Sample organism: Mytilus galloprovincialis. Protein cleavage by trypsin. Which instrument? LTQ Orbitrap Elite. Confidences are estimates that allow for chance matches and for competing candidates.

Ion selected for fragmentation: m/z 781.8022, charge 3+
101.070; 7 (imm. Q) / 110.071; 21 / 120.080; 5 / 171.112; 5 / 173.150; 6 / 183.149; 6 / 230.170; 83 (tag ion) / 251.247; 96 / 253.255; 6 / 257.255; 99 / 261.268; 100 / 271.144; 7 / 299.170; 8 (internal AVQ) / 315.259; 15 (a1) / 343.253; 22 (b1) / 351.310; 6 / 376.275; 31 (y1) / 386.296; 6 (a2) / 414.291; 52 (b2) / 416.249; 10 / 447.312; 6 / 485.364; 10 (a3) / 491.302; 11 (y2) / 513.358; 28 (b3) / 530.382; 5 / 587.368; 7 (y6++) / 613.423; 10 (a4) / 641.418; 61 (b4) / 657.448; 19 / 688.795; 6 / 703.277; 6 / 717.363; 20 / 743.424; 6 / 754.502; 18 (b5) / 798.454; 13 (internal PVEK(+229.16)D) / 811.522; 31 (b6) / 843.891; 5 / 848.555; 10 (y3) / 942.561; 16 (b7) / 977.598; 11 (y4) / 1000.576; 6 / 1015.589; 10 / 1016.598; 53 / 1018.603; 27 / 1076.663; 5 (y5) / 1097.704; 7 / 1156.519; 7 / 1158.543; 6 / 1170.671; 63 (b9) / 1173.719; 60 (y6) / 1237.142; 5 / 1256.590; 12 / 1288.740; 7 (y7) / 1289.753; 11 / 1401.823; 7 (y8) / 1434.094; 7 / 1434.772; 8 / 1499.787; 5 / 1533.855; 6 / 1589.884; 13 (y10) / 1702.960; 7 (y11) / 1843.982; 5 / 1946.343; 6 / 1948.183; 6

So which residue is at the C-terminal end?
K = lysine.

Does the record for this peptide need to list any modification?
Yes, this peptide has a TMT 6/10/11-plex tag on the N-terminus, a TMT 6/10/11-plex tag on K13 and a TMT 6/10/11-plex tag on K15.

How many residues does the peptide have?
15 residues in total.

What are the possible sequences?
(+229.16)-LAVQLGMLDPVEK(+229.16)DK(+229.16)
Match confidence: 0.99
Alternatives: none found

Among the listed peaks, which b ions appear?
b1, b2, b3, b4, b5, b6, b7 and b9.